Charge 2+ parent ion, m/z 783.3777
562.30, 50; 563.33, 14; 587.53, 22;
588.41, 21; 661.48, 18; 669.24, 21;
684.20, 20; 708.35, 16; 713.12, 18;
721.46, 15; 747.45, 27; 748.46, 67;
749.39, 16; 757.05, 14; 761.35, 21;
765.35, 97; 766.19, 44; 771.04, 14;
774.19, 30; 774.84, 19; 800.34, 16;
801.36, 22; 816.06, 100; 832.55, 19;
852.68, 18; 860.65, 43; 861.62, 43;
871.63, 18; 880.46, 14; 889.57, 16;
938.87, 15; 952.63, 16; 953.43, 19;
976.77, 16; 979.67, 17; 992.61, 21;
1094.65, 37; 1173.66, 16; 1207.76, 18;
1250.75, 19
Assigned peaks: {"y5": 562.30, "y6 +V": 661.48, "y7 +S": 748.46, "y8 +L": 861.62, "y9 +M": 992.61, "y12 +NGS": 1250.75, "b7-H2O": 800.34, "b7-NH3": 801.36, "y5 M+1": 563.33, "y7 M+1": 749.39}
Likeliest peptide: EWNGSMLSVSLSQK (prob. 0.90)
Modified residues: none; Chemical formula: C67H108N18O23S; Theoretical neutral mass: 1564.7555 Da; Mass error: -9.4 ppm; Matched intensity: 27%; Cleavages seen: 6 of 13; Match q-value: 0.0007; Taxon: Chlamydomonas reinhardtii

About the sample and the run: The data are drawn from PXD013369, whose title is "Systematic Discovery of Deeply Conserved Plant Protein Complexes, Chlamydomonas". Sampled organism(s): Chlamydomonas reinhardtii. Native lysis (liquid N2 grinding, freeze-thaw, NP40 buffer, sonication) or CelLytic PN nuclear extraction; SEC (BioSep-SEC-s4000) or mixed-bed ion exchange (PolyWAX-PolyWAX-PolyCAT); trypsin digestion (SP3 or in solution); C18 desalting; 75 min topspeed CID LC-MS/MS on Orbitrap Fusion or Fusion Lumos. Sample conditions: run type: fraction series; strain: UTEX 2337 (cell wall-less); material: whole cells; extract: nuclear extract (CelLytic PN kit); method: size exclusion fractionation (BioSep-SEC-s4000), Orbitrap Fusion; fraction: 34. The digest was prepared with trypsin. Low-resolution MS/MS; allow 0.5 m/z on fragment masses.